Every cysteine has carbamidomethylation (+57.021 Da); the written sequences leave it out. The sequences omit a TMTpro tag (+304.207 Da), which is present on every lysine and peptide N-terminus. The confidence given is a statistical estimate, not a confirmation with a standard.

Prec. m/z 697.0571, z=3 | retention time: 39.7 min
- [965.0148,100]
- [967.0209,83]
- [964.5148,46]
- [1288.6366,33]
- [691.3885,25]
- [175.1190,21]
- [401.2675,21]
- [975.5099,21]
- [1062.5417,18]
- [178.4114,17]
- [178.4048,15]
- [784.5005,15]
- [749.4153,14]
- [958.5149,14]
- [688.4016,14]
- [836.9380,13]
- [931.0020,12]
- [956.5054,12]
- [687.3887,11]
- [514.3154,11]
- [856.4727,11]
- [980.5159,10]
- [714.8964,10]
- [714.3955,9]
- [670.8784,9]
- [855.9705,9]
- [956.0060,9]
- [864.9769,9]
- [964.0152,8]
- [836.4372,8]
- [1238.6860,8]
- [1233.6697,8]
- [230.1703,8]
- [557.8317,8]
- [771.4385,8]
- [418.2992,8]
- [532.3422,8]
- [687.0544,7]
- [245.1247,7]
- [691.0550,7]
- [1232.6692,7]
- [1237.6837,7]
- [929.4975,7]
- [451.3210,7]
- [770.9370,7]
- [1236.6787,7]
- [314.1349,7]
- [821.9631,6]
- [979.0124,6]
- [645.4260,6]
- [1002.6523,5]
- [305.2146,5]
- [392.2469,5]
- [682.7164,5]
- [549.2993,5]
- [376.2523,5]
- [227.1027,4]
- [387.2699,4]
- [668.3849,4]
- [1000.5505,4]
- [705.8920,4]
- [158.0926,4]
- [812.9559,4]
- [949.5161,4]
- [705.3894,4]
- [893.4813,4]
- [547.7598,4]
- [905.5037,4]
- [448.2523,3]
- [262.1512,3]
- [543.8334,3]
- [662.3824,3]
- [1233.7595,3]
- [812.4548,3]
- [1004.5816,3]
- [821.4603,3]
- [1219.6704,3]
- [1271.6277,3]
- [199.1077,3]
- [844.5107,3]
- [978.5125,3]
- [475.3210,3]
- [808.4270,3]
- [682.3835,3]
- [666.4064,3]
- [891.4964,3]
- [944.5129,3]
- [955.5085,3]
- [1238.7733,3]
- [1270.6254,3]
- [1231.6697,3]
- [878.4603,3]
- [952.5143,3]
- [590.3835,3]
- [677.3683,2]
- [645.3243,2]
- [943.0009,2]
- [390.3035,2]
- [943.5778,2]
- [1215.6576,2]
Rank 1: LGGLRPESPESLTSVSR
Match confidence: 0.99
Chemical formula: C83[13C]7H154N24[15N]2O30
Precursor error: -0.2 ppm
Bonds covered: 15 of 16
Neutral mass: 2088.149 Da
Peak identities: y1-17 (158.0926), y1 (175.1190), y2-17 (245.1247), y2 (262.1512), cleaved tag (305.2146), internal PES (314.1349), a1 (390.3035), b5^2+ (401.2675), b1 (418.2992), y4 (448.2523), b2 (475.3210), b7^2+ (514.3154), b3 (532.3422), y5 (549.2993), b8^2+ (557.8317), b4 (645.4260), y6 (662.3824), b10^2+ (670.8784), parent-18^3+ (691.0550), parent-17^3+ (691.3885), b11-18^2+ (705.3894), b11-18^2+ M+1 (705.8920), b11^2+ (714.3955), b11^2+ M+1 (714.8964), y7 (749.4153), b12^2+ (770.9370), b12^2+ M+1 (771.4385), b5-17 (784.5005), b13-18^2+ (812.4548), b13-18^2+ M+1 (812.9559), b13^2+ (821.4603), y16^2+ (836.4372), y16^2+ M+1 (836.9380), b14-18^2+ (855.9705), b14-18^2+ M+1 (856.4727), b14^2+ (864.9769), y8 (878.4603), b15-18^2+ (905.5037), b16-17^2+ (949.5161), y9 (975.5099), y10 (1062.5417), y12-18 (1270.6254), y12-18 M+1 (1271.6277), y12 (1288.6366)

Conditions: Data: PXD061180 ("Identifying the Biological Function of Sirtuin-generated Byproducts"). Origin (species): Homo sapiens. Sample details: strain: HCT116; material: cell lysate; extract: soluble fraction after 48-58 °C heat gradient; multiplexed treatments: water control, O-acetyl-ADP-ribose, ADP-ribose, nicotinamide, NAD, AMP (1 mM each). The protease here was trypsin. Measured on Orbitrap Fusion Lumos (HCD).